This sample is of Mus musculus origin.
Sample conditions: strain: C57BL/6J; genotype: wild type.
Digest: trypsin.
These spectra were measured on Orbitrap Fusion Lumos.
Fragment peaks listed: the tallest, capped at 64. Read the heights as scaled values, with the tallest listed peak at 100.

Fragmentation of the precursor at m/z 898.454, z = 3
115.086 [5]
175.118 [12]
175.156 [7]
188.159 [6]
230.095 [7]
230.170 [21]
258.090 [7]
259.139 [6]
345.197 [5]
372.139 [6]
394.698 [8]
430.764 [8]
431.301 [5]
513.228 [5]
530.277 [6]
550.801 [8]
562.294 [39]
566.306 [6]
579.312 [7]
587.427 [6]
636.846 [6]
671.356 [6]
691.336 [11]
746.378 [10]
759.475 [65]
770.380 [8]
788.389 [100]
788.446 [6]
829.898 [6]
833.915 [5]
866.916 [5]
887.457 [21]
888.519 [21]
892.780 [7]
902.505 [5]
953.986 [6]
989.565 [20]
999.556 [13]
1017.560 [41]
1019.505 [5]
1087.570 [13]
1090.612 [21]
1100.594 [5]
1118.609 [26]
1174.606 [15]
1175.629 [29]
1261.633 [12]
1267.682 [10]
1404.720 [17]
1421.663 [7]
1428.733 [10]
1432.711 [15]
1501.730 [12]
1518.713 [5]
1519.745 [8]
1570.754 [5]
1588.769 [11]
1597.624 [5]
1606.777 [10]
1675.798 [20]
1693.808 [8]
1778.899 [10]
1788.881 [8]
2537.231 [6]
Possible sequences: {"(tmt)-K(tmt)GDEETGPC(cam)SSSLVPEGTGATR": 0.99}
Formula: C105[13C]8H187N29[15N]2O42S
Monoisotopic mass: 2692.3380 Da
Share of listed intensity explained: 82%
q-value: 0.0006
From protein: Lipopolysaccharide-responsive and beige-like anchor protein (Lrba, Q9ESE1)
Position in protein: 942-963
Protein's organism: Mus musculus
Order taken from the database: G2-D3, G17-T21
Annotation:
115.086 [5] = ?
175.118 [12] = y1
175.156 [7] = ?
188.159 [6] = ?
230.095 [7] = int(PC(cam)-CO)
230.170 [21] = tag ion
258.090 [7] = int(PC(cam))
259.139 [6] = y2-NH3
345.197 [5] = ?
372.139 [6] = ?
394.698 [8] = y8++
430.764 [8] = ?
431.301 [5] = ?
513.228 [5] = int(PEGTGA)
530.277 [6] = ?
550.801 [8] = b6-H2O++
562.294 [39] = y6
566.306 [6] = ?
579.312 [7] = b7-H2O++
587.427 [6] = b1
636.846 [6] = b8++
671.356 [6] = ?
691.336 [11] = y7
746.378 [10] = ?
759.475 [65] = b3
770.380 [8] = y8-H2O
788.389 [100] = y8
788.446 [6] = ?
829.898 [6] = y17-H2O++
833.915 [5] = ?
866.916 [5] = ?
887.457 [21] = y9
888.519 [21] = b4
892.780 [7] = p-NH3+++
902.505 [5] = ?
953.986 [6] = ?
989.565 [20] = a5
999.556 [13] = b5-H2O
1017.560 [41] = b5
1019.505 [5] = ?
1087.570 [13] = y11
1090.612 [21] = a6
1100.594 [5] = b6-H2O
1118.609 [26] = b6
1174.606 [15] = y12
1175.629 [29] = b7
1261.633 [12] = y13
1267.682 [10] = ?
1404.720 [17] = a9
1421.663 [7] = y14
1428.733 [10] = ?
1432.711 [15] = b9
1501.730 [12] = b10-H2O
1518.713 [5] = y15
1519.745 [8] = b10
1570.754 [5] = ?
1588.769 [11] = b11-H2O
1597.624 [5] = ?
1606.777 [10] = b11
1675.798 [20] = b12-H2O
1693.808 [8] = b12
1778.899 [10] = ?
1788.881 [8] = b13-H2O
2537.231 [6] = ?